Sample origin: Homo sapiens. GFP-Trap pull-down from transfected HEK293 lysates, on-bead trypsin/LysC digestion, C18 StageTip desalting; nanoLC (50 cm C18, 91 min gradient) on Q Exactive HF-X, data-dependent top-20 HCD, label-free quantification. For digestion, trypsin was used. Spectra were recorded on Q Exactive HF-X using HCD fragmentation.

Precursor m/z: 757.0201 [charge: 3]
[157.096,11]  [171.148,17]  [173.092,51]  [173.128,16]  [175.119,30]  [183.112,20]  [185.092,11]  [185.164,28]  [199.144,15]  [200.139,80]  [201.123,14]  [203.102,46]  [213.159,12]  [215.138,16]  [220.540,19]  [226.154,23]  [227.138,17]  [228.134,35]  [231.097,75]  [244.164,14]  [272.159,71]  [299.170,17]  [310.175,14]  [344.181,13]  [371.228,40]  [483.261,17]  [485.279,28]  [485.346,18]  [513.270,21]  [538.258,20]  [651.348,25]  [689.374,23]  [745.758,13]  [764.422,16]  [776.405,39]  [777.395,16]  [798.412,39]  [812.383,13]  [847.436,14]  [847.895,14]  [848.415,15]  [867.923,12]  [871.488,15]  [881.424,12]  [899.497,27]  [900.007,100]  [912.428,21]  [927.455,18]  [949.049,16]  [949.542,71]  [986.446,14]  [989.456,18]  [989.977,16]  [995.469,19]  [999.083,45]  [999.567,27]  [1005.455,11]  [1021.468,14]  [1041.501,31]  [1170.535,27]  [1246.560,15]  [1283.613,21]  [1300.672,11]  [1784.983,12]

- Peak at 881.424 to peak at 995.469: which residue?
  The difference is 114.045, which corresponds to asparagine (N), residue mass 114.043.

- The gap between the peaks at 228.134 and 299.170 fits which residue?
  Measured gap 71.036 versus residue mass 71.037: a match to alanine (A).

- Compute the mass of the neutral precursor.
  The calculation (m/z − 1.00728) × 3 returns 2268.038 Da.

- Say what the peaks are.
  175.12 y1 +R; 881.42 y7; 995.47 y8 +N; 1246.56 y10 +NH; 812.38 y13^2 +TYI; 847.90 y14^2 +A; 912.43 y15^2 +E; 1021.47 y17^2 +AM(ox); 228.13 b2 +NL; 299.17 b3 +A; 989.46 y17-64^2; 1005.46 b9-18; 200.14 a2

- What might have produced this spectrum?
  NLAM(ox)EATYINHNFSQQCLR
ID confidence: almost certain, 99%

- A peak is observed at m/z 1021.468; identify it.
  The peak at m/z 1021.468 is the ion y17^2, which here means the last 17 residues (AMEATYINHNFSQQCLR), charge 2+.